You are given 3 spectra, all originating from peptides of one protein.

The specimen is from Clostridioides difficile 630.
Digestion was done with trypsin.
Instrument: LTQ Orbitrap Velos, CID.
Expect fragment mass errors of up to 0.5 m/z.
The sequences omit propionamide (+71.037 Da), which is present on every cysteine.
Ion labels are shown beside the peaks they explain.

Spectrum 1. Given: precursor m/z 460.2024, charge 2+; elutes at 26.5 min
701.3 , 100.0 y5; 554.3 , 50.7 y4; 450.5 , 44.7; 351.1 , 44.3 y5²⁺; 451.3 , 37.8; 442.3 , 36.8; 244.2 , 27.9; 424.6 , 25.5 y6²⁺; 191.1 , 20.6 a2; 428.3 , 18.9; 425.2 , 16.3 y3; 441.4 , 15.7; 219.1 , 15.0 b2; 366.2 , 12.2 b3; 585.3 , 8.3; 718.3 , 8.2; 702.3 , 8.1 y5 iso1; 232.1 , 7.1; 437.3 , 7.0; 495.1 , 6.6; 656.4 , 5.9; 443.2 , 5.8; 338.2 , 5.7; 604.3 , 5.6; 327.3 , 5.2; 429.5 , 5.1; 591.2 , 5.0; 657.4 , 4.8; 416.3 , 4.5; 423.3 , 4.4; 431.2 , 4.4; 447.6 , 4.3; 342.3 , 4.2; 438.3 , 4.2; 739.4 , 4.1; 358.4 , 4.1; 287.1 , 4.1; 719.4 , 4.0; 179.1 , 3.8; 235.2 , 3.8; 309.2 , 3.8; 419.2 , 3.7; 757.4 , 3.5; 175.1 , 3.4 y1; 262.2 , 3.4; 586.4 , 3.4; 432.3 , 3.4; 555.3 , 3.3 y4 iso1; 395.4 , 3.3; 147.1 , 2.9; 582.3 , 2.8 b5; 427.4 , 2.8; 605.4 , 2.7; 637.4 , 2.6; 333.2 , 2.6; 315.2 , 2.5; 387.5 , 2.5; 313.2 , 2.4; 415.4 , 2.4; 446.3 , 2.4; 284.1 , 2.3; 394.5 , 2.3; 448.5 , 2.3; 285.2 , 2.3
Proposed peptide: AFM(+15.99)ESYR
Probability correct: 0.99

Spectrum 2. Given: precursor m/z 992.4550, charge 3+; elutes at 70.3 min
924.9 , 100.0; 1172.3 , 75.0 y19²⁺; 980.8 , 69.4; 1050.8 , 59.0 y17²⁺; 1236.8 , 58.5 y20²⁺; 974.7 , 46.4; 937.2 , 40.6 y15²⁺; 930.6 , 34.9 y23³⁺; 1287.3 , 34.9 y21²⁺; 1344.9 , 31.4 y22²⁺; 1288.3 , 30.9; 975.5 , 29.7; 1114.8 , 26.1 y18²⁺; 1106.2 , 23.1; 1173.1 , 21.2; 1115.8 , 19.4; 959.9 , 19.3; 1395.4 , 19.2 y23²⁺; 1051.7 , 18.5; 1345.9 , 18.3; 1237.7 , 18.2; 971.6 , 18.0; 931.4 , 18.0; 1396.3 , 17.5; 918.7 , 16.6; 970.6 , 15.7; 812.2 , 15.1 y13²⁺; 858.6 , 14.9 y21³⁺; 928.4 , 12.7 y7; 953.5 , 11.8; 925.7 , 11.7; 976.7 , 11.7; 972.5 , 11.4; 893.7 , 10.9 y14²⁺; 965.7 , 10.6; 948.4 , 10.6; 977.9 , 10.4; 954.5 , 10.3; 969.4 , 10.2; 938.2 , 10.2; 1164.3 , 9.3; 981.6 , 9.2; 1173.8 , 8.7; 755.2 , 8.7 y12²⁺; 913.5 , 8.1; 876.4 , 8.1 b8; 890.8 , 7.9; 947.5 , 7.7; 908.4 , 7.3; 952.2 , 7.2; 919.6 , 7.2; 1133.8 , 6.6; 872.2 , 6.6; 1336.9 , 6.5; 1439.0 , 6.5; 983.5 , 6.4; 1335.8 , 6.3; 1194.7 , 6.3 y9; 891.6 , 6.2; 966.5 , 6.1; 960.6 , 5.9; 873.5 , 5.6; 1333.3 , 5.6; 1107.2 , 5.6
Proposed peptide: VSTDTEDQINSYNSQVEHYTEFIQK
Probability correct: 0.99

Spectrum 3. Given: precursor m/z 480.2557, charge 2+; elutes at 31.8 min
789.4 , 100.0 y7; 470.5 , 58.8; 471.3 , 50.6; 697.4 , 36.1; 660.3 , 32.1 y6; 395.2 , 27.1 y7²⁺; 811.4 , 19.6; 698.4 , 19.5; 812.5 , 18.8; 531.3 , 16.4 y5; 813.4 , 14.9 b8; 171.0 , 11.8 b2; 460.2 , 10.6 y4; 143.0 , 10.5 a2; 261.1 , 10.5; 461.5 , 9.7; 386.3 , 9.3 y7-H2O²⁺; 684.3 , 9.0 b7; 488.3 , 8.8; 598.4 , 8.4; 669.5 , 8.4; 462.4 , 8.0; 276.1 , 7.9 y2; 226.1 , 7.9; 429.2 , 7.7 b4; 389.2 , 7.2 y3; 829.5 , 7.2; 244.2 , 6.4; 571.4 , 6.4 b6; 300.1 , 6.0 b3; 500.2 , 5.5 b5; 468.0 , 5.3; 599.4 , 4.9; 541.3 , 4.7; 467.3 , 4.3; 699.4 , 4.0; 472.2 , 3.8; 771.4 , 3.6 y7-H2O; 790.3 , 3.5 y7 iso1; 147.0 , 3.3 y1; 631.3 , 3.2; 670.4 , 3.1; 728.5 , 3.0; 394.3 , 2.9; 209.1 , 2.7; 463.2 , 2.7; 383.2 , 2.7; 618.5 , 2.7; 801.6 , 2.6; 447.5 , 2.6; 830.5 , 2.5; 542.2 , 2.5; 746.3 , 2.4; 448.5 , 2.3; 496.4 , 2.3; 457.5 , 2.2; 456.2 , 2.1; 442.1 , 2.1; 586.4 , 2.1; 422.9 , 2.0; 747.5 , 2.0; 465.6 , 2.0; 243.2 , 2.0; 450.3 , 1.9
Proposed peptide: GIEEAAIEK
Probability correct: 0.99

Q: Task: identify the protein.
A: Recombinase Tn1549-like, CTn2-Orf34 (CD630_04360, Q188M4).

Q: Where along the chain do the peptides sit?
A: VSTDTEDQINSYNSQVEHYTEFIQK (35-59), GIEEAAIEK (378-386), AFMESYR (387-393).

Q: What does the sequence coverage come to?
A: Sequence coverage: 41/588 residues, 7%.